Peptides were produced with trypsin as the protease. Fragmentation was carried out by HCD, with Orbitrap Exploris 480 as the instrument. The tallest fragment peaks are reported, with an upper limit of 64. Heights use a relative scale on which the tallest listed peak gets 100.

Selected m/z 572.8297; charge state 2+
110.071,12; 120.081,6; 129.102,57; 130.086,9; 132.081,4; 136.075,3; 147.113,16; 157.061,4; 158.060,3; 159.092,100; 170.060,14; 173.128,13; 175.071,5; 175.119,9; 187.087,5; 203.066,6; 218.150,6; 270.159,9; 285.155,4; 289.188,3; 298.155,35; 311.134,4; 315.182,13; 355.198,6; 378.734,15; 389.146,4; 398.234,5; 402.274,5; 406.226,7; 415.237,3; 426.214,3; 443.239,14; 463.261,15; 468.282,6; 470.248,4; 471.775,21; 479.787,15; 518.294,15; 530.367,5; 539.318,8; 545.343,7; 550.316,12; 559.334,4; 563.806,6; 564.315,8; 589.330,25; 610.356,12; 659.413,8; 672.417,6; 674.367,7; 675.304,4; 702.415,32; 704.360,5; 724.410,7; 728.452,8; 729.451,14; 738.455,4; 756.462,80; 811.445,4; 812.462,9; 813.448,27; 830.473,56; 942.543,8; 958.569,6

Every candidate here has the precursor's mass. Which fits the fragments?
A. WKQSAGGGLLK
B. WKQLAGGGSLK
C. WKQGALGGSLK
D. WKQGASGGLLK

B, i.e. WKQLAGGGSLK.

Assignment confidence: 0.99
Peak identities: 129.10 is y1-H2O | 130.09 is y1-NH3 | 147.11 is y1 | 159.09 is imm(W) | 298.16 is b2-NH3 | 315.18 is b2 | 426.21 is b3-NH3 | 443.24 is b3 | 479.79 is y10(2+) | 518.29 is y6 | 564.32 is p-NH3(2+) | 589.33 is y7 | 702.42 is y8 | 812.46 is y9-H2O | 813.45 is y9-NH3 | 830.47 is y9 | 958.57 is y10